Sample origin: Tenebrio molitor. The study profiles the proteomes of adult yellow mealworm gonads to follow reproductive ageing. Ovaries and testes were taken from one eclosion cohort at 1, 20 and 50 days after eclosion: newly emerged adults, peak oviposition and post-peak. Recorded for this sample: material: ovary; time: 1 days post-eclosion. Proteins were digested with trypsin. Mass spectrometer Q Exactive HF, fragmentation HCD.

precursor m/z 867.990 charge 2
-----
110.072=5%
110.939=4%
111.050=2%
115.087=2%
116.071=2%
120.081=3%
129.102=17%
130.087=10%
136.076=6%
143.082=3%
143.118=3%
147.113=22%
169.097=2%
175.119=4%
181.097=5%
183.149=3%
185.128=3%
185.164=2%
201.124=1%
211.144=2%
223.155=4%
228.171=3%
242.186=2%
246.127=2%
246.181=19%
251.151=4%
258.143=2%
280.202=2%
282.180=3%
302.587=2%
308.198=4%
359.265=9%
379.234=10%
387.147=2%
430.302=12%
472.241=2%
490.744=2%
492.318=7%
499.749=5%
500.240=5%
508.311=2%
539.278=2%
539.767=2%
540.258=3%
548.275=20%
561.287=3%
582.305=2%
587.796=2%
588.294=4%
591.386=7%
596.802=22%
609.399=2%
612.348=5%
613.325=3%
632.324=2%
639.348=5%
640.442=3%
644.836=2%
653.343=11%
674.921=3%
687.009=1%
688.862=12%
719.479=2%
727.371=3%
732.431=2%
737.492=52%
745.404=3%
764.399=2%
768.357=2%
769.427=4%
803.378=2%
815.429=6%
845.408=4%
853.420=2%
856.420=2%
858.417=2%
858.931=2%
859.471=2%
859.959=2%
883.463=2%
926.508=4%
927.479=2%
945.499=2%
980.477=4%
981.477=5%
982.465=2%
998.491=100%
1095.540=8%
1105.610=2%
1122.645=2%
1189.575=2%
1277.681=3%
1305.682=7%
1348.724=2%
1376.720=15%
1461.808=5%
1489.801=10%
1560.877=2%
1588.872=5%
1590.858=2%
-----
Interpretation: AAEDLIRNDPPIALVK
Conf.: high
Modified residues: none
Molecular formula: C77H131N21O24
Theoretical neutral mass: 1733.9676 Da
Bond coverage: 14 of 15
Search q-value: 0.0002
Order not fixed by the main ion series: none
Peak labels: 998.491 is b9+, 737.492 is y7+, 147.113 is y1+, 596.802 is b11++, 548.275 is b10++, 246.181 is y2+, 129.102 is y1-H2O+, 1376.720 is b13+, 688.862 is b13++, 430.302 is y4+, 653.343 is b12++, 130.087 is y1-NH3+, 379.234 is internal PPIA, 1489.801 is b14+, 359.265 is y3+, 1095.540 is b10+, 591.386 is internal PPIALV, 492.318 is internal PPIAL, 1305.682 is b12+, 1588.872 is b15+, 981.477 is b9-H2O+ M+1, 499.749 is b9++, 500.240 is b5+, 1461.808 is a14+, 308.198 is internal PPI, 980.477 is b9-H2O+, 769.427 is b7+, 588.294 is b11-NH3++, 282.180 is internal PIA, 143.082 is b2+, 228.171 is y2-H2O+, 613.325 is b6+, 185.128 is internal IA, 640.442 is y6+, 1277.681 is a12+, 745.404 is b14++, 674.921 is y12++, 183.149 is internal PI-CO, 1560.877 is a15+, 883.463 is b8+, 859.471 is precursor-NH3++, 587.796 is b11-H2O++, 387.147 is b4+, 1348.724 is a13+, 211.144 is internal PI, 472.241 is a5+, 644.836 is b12-NH3++, 539.767 is b10-NH3++, 732.431 is y13++, 490.744 is b9-H2O++, 115.087 is a2+